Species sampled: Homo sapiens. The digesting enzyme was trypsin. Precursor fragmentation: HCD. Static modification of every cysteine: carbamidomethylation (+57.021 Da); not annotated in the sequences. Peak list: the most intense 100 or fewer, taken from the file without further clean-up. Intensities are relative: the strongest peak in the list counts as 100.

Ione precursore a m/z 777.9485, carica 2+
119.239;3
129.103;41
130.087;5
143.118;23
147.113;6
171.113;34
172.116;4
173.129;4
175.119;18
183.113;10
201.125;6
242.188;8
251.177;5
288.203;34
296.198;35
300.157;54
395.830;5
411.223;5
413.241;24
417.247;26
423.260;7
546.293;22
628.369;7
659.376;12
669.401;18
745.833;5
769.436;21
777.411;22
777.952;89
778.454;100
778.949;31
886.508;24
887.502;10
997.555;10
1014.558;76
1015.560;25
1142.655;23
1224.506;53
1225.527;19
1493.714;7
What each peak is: 778.45 prec 2+ iso1, 777.95 prec 2+, 1014.56 y8, 300.16 b3, 171.11 b2, 288.20 y2, 778.95 prec 2+ iso2, 417.25 y3, 1015.56 y8 iso1, 886.51 y7, 413.24 b4, 1142.66 y9, 143.12 a2, 546.29 y4, 769.44 prec-NH3 2+, 669.40 b6, 175.12 y1, 659.38 y5, 242.19 internal LK, 628.37 y10 2+, 172.12 b2 iso1
Best hit: GLELKQNLIEELR (99%)
Chemical formula: C68H119N19O22
Calculated mass: 1553.8777 Da
Matched intensity: 72%
Backbone bonds with an ion: 10 of 12
From protein: mRNA turnover protein 4 homolog (MRTO4, Q9UKD2)
Organism: Homo sapiens
Precursor neutral mass: 1553.882 Da
Residues whose order the peaks leave open: G1-L2, N7-L8